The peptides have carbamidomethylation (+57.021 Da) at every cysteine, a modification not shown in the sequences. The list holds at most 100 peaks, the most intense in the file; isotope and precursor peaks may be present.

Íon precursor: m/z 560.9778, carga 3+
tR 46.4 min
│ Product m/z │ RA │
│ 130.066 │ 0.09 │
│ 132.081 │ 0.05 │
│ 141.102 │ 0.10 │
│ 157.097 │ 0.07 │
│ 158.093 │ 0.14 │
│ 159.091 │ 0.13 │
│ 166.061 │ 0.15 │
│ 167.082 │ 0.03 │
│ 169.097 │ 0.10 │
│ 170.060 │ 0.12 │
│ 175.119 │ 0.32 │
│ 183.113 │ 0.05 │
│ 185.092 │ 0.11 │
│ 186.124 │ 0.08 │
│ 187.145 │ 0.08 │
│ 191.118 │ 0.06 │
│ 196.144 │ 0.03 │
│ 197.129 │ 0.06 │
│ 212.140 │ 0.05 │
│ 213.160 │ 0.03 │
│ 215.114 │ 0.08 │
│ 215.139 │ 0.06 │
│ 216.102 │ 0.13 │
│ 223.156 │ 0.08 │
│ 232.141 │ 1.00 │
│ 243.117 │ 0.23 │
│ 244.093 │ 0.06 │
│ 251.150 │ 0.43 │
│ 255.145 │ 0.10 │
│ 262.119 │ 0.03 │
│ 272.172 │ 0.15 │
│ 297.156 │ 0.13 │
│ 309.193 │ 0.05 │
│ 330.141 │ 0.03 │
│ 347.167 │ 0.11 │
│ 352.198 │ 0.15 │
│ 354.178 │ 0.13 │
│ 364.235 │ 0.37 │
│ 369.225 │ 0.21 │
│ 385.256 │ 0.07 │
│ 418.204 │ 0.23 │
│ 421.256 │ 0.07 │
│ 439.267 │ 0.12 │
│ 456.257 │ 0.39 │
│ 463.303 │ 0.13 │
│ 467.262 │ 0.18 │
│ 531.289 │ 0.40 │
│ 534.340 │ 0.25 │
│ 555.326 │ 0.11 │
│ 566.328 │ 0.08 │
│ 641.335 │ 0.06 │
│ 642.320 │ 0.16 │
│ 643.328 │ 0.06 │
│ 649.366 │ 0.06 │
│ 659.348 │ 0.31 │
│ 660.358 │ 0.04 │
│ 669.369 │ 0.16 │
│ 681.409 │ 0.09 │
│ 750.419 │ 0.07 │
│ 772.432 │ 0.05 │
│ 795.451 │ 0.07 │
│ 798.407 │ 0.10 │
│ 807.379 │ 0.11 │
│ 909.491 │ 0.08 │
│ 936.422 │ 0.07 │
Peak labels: 158.093 y1-NH3, 175.119 y1, 213.160 int(LV), 215.114 y2-NH3, 223.156 a2, 232.141 y2, 244.093 int(ADG), 251.150 b2, 262.119 int(FN), 330.141 y3-NH3, 347.167 y3, 364.235 b3, 418.204 y4, 421.256 int(HLVA), 463.303 b4, 531.289 y5, 534.340 b5, 641.335 y6-H2O, 642.320 y6-NH3, 643.328 y6-NH3 iso1, 659.348 y6, 681.409 b6, 772.432 y7, 795.451 b7, 909.491 b8
Best match: IHLVAFNNLQLADGR
Confidence in the match: very strong, 99%
Not ruled out: none
Intensity explained: 52% | Bond coverage: 13 of 14 | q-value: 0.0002

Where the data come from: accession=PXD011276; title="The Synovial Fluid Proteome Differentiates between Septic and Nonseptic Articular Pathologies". The material is from Equus caballus. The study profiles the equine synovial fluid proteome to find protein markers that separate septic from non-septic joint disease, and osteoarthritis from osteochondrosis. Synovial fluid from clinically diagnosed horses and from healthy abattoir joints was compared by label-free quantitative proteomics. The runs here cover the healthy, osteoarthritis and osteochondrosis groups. Protease used: trypsin. What were the spectra measured on? Q Exactive.